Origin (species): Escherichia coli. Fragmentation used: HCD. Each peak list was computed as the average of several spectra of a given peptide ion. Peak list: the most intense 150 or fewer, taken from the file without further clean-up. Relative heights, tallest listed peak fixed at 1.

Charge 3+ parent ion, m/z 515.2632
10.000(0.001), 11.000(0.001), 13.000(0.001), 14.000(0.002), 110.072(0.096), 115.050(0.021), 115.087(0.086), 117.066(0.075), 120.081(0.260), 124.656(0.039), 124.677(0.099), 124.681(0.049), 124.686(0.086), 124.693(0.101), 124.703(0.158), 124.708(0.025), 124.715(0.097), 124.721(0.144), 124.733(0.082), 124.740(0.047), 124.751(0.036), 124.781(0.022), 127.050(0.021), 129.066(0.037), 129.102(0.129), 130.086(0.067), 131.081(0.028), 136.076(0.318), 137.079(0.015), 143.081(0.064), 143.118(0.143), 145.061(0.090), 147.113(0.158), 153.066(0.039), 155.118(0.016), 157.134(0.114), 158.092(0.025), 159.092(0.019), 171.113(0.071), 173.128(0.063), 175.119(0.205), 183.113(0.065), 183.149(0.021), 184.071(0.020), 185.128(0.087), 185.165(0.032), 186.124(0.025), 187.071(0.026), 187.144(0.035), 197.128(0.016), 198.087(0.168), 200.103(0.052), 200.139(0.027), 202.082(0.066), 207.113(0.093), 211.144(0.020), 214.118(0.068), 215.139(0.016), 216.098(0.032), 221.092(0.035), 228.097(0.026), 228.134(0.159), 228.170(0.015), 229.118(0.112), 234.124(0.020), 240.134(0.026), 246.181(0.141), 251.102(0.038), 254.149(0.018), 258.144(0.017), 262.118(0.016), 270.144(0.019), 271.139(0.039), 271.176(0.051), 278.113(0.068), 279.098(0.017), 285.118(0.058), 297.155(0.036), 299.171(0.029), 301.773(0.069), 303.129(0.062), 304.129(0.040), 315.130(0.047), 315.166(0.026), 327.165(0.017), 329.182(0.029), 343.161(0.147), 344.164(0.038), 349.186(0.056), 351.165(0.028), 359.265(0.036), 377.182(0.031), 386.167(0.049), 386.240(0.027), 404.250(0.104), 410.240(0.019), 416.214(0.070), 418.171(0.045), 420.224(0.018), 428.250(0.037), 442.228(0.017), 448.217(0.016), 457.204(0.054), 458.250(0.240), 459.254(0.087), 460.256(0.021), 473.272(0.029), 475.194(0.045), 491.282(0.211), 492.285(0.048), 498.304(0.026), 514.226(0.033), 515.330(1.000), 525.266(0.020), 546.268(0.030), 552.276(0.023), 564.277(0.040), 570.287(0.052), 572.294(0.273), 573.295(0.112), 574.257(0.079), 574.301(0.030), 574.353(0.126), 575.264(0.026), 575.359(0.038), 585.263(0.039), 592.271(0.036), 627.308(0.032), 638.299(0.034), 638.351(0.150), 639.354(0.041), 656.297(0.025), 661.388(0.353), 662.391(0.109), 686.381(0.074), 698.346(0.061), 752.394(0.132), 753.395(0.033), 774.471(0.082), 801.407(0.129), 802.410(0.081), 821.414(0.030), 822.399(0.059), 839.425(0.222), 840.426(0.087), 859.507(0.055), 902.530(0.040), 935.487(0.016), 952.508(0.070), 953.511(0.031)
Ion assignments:
  147.11 y1
  246.18 y2
  404.25 y4
  491.28 y5
  638.35 y6
  752.39 y7
  839.43 y8
  952.51 y9
  145.06 b2
  216.10 b3
  592.27 b7
  129.10 y1-H2O
  130.09 y1-NH3
  228.17 y2-H2O
  386.24 y4-H2O
  473.27 y5-H2O
  821.41 y8-H2O
  822.40 y8-NH3
  935.49 y9-NH3
  127.05 b2-H2O
  198.09 b3-H2O
  418.17 b5-H2O
  475.19 b6-H2O
  574.26 b7-H2O
  117.07 a2
  564.28 a7
  214.12 internal-GGV
  240.13 internal-GTV-H2O
  258.14 internal-GTV
  278.11 internal-YGG
  297.16 internal-LSN-H2O
  315.17 internal-LSN
  377.18 internal-YGGV
  120.08 imm F
  136.08 imm Y
  137.08 imm Y isotope
  492.29 y5 isotope
  575.26 b7-H2O isotope
  639.35 y6 isotope
  753.40 y7 isotope
  840.43 y8 isotope
  953.51 y9 isotope
Top candidate: GSAYGGVLSNFSGTVK (confidence 0.99)
Monoisotopic mass: 1542.7678 Da; Cleavages seen: 10 of 15; Source protein: Type 1 fimbrin D-mannose specific adhesin (fimH, P08191)